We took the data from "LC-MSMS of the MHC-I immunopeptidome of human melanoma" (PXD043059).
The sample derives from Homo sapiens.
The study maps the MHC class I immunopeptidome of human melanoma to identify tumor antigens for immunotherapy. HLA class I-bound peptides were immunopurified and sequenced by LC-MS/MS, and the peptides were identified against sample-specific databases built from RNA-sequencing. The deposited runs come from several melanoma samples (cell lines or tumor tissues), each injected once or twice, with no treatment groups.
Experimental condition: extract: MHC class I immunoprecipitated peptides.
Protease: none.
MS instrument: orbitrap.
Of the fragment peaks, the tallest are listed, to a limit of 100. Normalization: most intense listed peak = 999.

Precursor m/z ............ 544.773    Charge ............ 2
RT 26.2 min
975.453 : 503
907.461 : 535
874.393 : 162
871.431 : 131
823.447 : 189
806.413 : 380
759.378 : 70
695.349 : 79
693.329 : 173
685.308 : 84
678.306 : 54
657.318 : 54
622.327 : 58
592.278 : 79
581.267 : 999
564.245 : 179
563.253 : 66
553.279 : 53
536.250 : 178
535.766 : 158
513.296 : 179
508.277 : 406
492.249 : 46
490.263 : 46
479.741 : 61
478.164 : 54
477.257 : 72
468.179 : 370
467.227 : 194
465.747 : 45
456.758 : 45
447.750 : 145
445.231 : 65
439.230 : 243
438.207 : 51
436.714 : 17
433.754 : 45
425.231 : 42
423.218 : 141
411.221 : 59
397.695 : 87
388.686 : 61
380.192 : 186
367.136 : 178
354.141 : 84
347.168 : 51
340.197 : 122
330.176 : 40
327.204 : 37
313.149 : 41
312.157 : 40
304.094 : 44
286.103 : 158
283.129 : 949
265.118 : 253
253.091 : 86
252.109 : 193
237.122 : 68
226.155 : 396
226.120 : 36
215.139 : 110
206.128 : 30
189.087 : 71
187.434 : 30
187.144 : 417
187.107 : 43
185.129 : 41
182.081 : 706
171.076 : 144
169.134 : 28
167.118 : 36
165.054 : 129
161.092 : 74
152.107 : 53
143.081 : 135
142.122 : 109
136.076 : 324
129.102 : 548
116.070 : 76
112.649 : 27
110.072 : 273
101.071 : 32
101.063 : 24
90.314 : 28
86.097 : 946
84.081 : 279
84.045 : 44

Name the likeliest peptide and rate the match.
LTDHNPKTY (near certain, 99%)

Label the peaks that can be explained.
581.267 is b5 | 283.129 is y2 | 86.097 is immonium L/I | 182.081 is y1 | 907.461 is b8 | 975.453 is y8 | 187.144 is a2 | 508.277 is y4 | 226.155 is int. PK | 806.413 is b7 | 136.076 is immonium Y | 84.081 is immonium K-NH3 | 110.072 is immonium H | 265.118 is y2-H2O | 439.230 is a4 | 467.227 is b4 | 252.109 is int. HN | 380.192 is y6++ | 564.245 is b5-NH3 | 367.136 is int. DHN | 535.766 is parent-H2O++ | 340.197 is int. NPK | 215.139 is b2 | 253.091 is int. DH | 354.141 is int. TDH | 477.257 is int. HNPK | 759.378 is y6 | 563.253 is b5-H2O | 445.231 is b8-H2O++ | 411.221 is y3 | 622.327 is y5 | 490.263 is y4-H2O | 312.157 is b3-H2O | 327.204 is int. PKT

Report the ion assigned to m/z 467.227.
For m/z 467.227, the assignment is b4: the first 4 residues (LTDH), charge 1+.

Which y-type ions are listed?
y1, y2, y3, y4, y5, y6 and y8.

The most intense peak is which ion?
The peak at m/z 581.267 comes from b5, that is, the first 5 residues (LTDHN), charge 1+.